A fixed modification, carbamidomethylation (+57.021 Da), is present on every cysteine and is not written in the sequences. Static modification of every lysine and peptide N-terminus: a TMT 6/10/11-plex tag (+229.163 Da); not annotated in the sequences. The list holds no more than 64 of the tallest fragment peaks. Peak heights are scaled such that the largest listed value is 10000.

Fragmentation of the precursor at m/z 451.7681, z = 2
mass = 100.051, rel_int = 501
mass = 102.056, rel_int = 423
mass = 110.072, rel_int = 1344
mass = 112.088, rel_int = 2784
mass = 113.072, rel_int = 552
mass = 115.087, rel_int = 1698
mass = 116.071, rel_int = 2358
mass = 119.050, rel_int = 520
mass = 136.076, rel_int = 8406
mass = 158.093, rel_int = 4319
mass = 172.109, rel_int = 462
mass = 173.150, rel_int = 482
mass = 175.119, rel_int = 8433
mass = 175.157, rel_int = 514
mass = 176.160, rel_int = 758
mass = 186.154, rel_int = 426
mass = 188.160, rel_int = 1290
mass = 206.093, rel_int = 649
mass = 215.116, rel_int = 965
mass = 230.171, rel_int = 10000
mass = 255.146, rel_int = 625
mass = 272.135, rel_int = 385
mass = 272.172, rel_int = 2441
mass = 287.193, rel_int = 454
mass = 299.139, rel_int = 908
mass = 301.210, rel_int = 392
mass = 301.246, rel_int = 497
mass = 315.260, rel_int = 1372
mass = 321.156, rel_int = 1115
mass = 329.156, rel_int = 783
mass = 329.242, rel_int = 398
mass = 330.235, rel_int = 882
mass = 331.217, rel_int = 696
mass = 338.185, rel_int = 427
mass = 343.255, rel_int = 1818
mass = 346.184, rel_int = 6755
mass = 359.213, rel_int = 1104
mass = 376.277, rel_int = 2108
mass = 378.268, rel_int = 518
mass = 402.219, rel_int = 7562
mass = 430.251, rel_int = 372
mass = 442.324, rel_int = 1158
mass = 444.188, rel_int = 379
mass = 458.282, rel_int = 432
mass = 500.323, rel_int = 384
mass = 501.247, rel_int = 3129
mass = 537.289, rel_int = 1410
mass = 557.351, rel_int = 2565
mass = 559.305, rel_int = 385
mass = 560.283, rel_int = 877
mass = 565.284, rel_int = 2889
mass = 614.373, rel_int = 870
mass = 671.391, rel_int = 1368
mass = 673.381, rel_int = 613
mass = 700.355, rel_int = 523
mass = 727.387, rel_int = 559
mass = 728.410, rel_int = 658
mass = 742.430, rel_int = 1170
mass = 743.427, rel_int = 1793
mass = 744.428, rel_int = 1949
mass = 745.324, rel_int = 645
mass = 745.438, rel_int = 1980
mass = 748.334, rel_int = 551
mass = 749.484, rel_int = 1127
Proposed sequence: LVN[Deamidated]GGGR [very high, 99%]
Monoisotopic mass: 901.5184 Da
Error: +3.6 ppm
Share of listed intensity explained: 43%
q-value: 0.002
Protein match: Scavenger receptor cysteine-rich type 1 protein M130 (CD163, Q86VB7)
Protein positions: 721-727
Protein's organism: Homo sapiens
Measured neutral mass: 901.522 Da
Order not shown by the fragments: none
Fragment ions:
mass = 100.051, rel_int = 501, ann = ?
mass = 102.056, rel_int = 423, ann = ?
mass = 110.072, rel_int = 1344, ann = ?
mass = 112.088, rel_int = 2784, ann = imm(R-NH3)
mass = 113.072, rel_int = 552, ann = ?
mass = 115.087, rel_int = 1698, ann = ?
mass = 116.071, rel_int = 2358, ann = ?
mass = 119.050, rel_int = 520, ann = ?
mass = 136.076, rel_int = 8406, ann = ?
mass = 158.093, rel_int = 4319, ann = y1-NH3+
mass = 172.109, rel_int = 462, ann = ?
mass = 173.150, rel_int = 482, ann = ?
mass = 175.119, rel_int = 8433, ann = y1+
mass = 175.157, rel_int = 514, ann = ?
mass = 176.160, rel_int = 758, ann = ?
mass = 186.154, rel_int = 426, ann = ?
mass = 188.160, rel_int = 1290, ann = ?
mass = 206.093, rel_int = 649, ann = ?
mass = 215.116, rel_int = 965, ann = y2-NH3+
mass = 230.171, rel_int = 10000, ann = whole tag
mass = 255.146, rel_int = 625, ann = ?
mass = 272.135, rel_int = 385, ann = y3-NH3+
mass = 272.172, rel_int = 2441, ann = ?
mass = 287.193, rel_int = 454, ann = ?
mass = 299.139, rel_int = 908, ann = ?
mass = 301.210, rel_int = 392, ann = ?
mass = 301.246, rel_int = 497, ann = ?
mass = 315.260, rel_int = 1372, ann = a1+
mass = 321.156, rel_int = 1115, ann = ?
mass = 329.156, rel_int = 783, ann = y4-NH3+
mass = 329.242, rel_int = 398, ann = ?
mass = 330.235, rel_int = 882, ann = ?
mass = 331.217, rel_int = 696, ann = ?
mass = 338.185, rel_int = 427, ann = ?
mass = 343.255, rel_int = 1818, ann = b1+
mass = 346.184, rel_int = 6755, ann = y4+
mass = 359.213, rel_int = 1104, ann = ?
mass = 376.277, rel_int = 2108, ann = ?
mass = 378.268, rel_int = 518, ann = ?
mass = 402.219, rel_int = 7562, ann = ?
mass = 430.251, rel_int = 372, ann = ?
mass = 442.324, rel_int = 1158, ann = b2+
mass = 444.188, rel_int = 379, ann = y5-NH3+
mass = 458.282, rel_int = 432, ann = ?
mass = 500.323, rel_int = 384, ann = ?
mass = 501.247, rel_int = 3129, ann = ?
mass = 537.289, rel_int = 1410, ann = ?
mass = 557.351, rel_int = 2565, ann = b3+
mass = 559.305, rel_int = 385, ann = ?
mass = 560.283, rel_int = 877, ann = y6+
mass = 565.284, rel_int = 2889, ann = ?
mass = 614.373, rel_int = 870, ann = b4+
mass = 671.391, rel_int = 1368, ann = b5+
mass = 673.381, rel_int = 613, ann = ?
mass = 700.355, rel_int = 523, ann = ?
mass = 727.387, rel_int = 559, ann = ?
mass = 728.410, rel_int = 658, ann = b6+
mass = 742.430, rel_int = 1170, ann = ?
mass = 743.427, rel_int = 1793, ann = ?
mass = 744.428, rel_int = 1949, ann = ?
mass = 745.324, rel_int = 645, ann = ?
mass = 745.438, rel_int = 1980, ann = ?
mass = 748.334, rel_int = 551, ann = ?
mass = 749.484, rel_int = 1127, ann = ?

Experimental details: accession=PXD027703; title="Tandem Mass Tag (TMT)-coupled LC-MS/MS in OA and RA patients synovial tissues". The sample was obtained from Homo sapiens. Conditions of this sample: run type: fraction series; material: synovial tissue; mixed groups: rheumatoid arthritis pools and osteoarthritis pools; extract: high pH reversed-phase peptide fraction. For digestion, trypsin was used. These are HCD spectra acquired on Q Exactive.